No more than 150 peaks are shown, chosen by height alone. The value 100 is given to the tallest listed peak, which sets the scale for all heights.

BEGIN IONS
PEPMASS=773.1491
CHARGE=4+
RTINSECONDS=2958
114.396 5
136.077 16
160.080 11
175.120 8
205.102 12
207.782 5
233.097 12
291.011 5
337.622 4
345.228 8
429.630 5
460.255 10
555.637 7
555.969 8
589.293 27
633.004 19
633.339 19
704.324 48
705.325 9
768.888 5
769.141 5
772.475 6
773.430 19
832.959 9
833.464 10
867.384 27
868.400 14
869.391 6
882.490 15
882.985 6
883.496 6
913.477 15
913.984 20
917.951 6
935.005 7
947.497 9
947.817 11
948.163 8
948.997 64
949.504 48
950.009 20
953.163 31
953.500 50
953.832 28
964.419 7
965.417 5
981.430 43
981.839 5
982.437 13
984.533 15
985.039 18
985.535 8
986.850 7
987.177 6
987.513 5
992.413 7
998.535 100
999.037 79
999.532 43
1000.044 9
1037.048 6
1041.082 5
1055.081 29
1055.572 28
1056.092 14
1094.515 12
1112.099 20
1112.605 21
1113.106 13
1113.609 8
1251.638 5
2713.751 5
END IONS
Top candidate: MTPEREKEILERLAEAVLNYDEDAVR
Certainty: 0.90
Modifications: none; Chemical formula: C132H217N37O46S; Theoretical neutral mass: 3088.5499 Da; Precursor mass error: +5.6 ppm; Neutral mass: 3088.567 Da; Residues whose order the peaks leave open: P3-E15, A24-V25
Annotated peaks: 136.077 immonium Y, 175.120 y1, 205.102 a2, 233.097 b2, 345.228 y3, 460.255 y4, 589.293 y5, 633.004 b16+++, 633.339 b16+++ 13C, 704.324 y6, 705.325 y6 13C, 768.888 p-NH3++++, 769.141 p-NH3++++ 13C, 867.384 y7, 913.477 b15++, 913.984 b15++ 13C, 948.997 b16++, 949.504 b16++ 13C, 950.009 b16++ 13C2, 953.163 y24+++, 953.500 y24+++ 13C, 953.832 y24+++ 13C2, 964.419 y8-NH3, 965.417 y8-NH3 13C, 981.430 y8, 982.437 y8 13C, 986.850 y25+++, 987.177 y25+++ 13C, 987.513 y25+++ 13C2, 998.535 b17++, 999.037 b17++ 13C, 999.532 b17++ 13C2, 1055.081 b18++, 1094.515 y9, 1112.099 b19++, 1112.605 b19++ 13C, 1113.106 b19++ 13C2, 1113.609 b19++ 13C3

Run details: The sample was sourced from Desulfofundulus sp. TPOSR. The sample: strain: TPOSR (DSM 110707); genome: GCF_011393055.1; material: cells; treatment: methanol (20 mM) as electron donor; time: mid-exponential phase. The protease used was trypsin. Which instrument and fragmentation? Orbitrap Exploris 480 and HCD.